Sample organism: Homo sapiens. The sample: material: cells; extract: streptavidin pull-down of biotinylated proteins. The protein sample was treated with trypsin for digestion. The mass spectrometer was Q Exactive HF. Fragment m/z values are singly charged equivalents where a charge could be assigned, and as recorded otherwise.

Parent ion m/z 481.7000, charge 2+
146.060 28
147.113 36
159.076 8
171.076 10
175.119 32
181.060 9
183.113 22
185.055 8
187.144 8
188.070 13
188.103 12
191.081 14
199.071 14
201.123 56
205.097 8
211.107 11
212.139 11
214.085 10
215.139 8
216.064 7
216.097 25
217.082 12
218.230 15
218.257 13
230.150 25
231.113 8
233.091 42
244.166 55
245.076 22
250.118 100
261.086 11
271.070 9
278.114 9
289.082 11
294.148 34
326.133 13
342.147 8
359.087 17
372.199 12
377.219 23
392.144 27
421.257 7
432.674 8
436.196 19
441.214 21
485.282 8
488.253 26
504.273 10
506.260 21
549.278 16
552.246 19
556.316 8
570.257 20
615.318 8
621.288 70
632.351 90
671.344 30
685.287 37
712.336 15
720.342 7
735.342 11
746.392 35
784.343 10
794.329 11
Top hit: NYDEFM[Oxidation]K (0.99)
Modified residues: oxidation on M6; Elemental formula: C42H59N9O15S; Theoretical neutral mass: 961.3851 Da; Error: +0.3 ppm; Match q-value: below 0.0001; Source protein: Gastrotropin (FABP6, P51161); Protein positions: 14-20; Organism: Homo sapiens; Measured neutral mass: 961.385 Da
Assigned peaks:
147.113 → y(1)
294.148 → y(2)
441.214 → y(3)
570.257 → y(4)
685.287 → y(5)
278.114 → b(2)
230.150 → y(2)-CH4SO
377.219 → y(3)-CH4SO
506.260 → y(4)-CH4SO
552.246 → y(4)-H2O
621.288 → y(5)-CH4SO
261.086 → b(2)-NH3
250.118 → a(2)
392.144 → DEF internal